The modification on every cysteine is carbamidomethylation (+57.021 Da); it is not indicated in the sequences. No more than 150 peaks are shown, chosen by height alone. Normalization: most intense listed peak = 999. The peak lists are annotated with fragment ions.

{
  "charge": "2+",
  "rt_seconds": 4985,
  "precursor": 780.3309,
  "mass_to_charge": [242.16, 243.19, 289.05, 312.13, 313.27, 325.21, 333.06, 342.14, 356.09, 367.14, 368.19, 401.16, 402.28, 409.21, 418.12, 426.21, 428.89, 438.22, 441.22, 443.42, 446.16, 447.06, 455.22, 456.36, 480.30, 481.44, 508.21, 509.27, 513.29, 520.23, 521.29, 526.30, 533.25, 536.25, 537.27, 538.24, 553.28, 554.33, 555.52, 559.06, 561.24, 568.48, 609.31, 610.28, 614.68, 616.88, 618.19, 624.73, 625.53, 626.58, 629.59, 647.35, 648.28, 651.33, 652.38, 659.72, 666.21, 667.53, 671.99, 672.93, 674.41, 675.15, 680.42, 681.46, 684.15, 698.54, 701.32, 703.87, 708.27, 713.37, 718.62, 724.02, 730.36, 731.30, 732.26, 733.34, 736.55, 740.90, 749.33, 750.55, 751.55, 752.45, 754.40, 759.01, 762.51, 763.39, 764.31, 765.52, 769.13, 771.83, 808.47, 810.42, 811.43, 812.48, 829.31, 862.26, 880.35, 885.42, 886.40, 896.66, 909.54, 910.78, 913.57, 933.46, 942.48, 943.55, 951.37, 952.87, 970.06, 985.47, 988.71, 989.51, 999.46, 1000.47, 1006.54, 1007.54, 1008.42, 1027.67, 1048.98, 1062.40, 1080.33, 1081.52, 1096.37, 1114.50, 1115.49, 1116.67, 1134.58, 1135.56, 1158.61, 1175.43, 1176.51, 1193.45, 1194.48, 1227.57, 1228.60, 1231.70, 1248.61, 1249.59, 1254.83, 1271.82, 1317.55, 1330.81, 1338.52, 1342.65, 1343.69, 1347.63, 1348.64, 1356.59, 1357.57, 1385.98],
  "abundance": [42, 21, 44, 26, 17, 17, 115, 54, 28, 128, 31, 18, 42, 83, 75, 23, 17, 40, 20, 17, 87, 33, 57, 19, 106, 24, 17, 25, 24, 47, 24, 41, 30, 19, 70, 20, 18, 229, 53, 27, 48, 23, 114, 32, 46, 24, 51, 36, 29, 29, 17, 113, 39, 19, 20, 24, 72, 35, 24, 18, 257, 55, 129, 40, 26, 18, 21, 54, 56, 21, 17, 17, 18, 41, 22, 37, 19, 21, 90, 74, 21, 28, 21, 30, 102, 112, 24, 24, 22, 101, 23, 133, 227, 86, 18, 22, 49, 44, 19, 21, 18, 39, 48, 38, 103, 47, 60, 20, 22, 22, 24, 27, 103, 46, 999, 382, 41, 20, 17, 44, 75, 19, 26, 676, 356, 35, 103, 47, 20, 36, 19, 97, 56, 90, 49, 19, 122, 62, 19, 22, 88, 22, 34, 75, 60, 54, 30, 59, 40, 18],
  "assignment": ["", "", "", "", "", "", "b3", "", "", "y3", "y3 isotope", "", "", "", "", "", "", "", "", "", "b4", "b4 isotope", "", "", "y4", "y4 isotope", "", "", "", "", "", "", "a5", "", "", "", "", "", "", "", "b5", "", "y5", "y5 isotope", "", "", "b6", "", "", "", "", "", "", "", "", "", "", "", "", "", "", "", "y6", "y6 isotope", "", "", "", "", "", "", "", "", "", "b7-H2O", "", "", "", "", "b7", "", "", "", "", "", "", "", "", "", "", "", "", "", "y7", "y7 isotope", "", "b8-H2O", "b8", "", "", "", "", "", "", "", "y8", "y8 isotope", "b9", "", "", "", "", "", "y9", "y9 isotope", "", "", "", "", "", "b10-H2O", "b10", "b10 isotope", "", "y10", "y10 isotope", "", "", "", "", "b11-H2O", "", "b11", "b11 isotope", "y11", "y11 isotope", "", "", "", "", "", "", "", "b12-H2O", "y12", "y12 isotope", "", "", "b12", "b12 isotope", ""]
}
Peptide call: GCDLN(deam)GMMAEIYGK
Match confidence: 0.99
Mods: deamidation on N5
Formula: C64H102N16O23S3
Theoretical neutral mass: 1558.6466 Da
Precursor error: +0.4 ppm
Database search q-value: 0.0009
Residues the ladder does not order: G1-C2, G13-K14

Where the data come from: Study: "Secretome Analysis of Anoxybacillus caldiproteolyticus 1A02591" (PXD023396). Taxon: Thermaerobacillus caldiproteolyticus. Sample conditions: strain: 1A02591; material: culture supernatant (secretome); medium: casein medium (0.3% casein, 0.2% yeast extract, artificial seawater, pH 7.5); time: 12 h growth at 55°C; extract: TCA/acetone precipitated proteins, trypsin digest; genome: JAEILW000000000. Digested with trypsin. Tandem mass spectra were obtained on LTQ Orbitrap Elite by means of CID fragmentation. The fragment scans are low resolution (about ±0.5 m/z).